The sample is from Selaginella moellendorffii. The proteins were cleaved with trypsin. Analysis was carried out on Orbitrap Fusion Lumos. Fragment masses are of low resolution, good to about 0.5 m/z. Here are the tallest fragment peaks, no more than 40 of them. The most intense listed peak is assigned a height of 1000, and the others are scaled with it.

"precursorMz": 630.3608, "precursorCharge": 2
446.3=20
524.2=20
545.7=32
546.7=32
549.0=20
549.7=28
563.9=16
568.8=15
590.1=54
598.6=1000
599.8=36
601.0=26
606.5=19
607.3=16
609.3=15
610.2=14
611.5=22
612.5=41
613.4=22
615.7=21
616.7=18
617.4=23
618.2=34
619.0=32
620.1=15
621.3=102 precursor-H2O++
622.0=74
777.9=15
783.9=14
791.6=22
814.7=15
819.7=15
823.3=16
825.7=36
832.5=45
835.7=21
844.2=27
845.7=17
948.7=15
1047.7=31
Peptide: RVVEIVEM[Oxidation]LR (0.60)